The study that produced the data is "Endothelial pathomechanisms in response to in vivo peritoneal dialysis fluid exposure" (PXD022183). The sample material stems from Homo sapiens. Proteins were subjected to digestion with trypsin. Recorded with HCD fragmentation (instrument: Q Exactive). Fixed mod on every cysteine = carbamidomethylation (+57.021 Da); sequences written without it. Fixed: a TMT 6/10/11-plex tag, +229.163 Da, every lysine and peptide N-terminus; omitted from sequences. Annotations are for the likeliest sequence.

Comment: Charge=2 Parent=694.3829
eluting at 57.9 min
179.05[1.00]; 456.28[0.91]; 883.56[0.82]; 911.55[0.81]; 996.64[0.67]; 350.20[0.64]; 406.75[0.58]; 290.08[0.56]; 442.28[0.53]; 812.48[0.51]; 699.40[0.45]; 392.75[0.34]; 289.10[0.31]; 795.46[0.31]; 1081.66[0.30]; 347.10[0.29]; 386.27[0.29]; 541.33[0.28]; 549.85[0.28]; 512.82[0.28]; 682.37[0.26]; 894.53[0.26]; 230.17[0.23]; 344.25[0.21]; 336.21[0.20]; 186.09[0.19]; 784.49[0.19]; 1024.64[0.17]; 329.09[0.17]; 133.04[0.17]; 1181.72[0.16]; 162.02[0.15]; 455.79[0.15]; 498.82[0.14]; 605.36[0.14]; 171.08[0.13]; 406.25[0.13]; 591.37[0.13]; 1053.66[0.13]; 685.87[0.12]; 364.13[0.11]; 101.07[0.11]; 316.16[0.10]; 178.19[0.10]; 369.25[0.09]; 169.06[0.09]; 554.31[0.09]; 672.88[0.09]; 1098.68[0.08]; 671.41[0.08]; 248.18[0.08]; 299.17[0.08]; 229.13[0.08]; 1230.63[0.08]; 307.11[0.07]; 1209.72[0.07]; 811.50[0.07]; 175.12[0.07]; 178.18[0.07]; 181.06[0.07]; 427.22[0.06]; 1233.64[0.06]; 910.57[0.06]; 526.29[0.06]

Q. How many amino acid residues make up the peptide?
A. 10 residues in total.

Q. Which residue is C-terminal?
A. Cysteine, i.e. C.

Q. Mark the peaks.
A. y1 +C 179.05 | y2 +Q 307.11 | y3 +G 364.13 | b1 +R 386.27 | b4 +PSE 699.40 | b5 +I 812.48 | b5^2+ 406.75 | b6 +V 911.55 | b6^2+ 456.28 | b7 +I 1024.64 | b7^2+ 512.82 | b8 +G 1081.66 | b8^2+ 541.33 | b9 +Q 1209.72 | b9^2+ 605.36 | y2-18 289.10 | y2-17 290.08 | y3-17 347.10 | b4-17 682.37 | b5-17 795.46 | b6-17 894.53 | a4 671.41 | a5 784.49 | a6 883.56 | a7 996.64 | a8 1053.66 | a9 1181.72 | parent-17^2+ 685.87 | GQ internal 186.09 | IGQ internal 299.17 | PSEI internal 427.22 | PSEIV internal 526.29 | immonium Q 101.07 | immonium C(cam) 133.04 | tag ion 230.17

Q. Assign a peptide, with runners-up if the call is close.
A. RPSEIVIGQC
Posterior probability: 99%

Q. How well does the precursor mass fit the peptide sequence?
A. Computed m/z 694.3819, giving +1.5 ppm error.

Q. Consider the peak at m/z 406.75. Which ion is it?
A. m/z 406.75 corresponds to b5^2+, i.e. the first 5 residues (RPSEI), charge 2+.